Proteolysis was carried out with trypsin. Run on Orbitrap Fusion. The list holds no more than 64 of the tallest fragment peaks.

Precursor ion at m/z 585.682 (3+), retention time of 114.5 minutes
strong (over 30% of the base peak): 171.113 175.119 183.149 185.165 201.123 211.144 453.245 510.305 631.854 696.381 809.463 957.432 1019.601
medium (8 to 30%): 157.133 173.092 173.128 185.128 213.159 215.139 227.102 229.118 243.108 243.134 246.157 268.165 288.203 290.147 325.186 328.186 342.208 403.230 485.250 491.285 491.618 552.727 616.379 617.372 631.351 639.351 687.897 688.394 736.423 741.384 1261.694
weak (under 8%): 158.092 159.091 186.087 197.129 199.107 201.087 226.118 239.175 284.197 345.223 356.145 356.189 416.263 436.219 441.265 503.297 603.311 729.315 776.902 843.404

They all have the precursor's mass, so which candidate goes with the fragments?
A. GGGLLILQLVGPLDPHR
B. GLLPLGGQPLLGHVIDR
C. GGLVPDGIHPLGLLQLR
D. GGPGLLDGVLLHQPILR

GLLPLGGQPLLGHVIDR, choice B. The b and y ion matches total 1 for A, 13 for B, 3 for C and 2 for D.

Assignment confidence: 99%
Assigned peaks:
158.092 y1-NH3
171.113 b2
175.119 y1
243.108 int. GGQ
268.165 int. PLG
284.197 b3
290.147 y2
325.186 int. PLGG
328.186 int. VID
403.230 y3
453.245 int. PLGGQ
491.285 y14^3
491.618 y14^3 iso1
510.305 y9^2
617.372 int. PLLGHV
631.351 y12^2
631.854 y12^2 iso1
639.351 y5
687.897 y13^2
696.381 y6
809.463 y7
1019.601 y9
1261.694 y12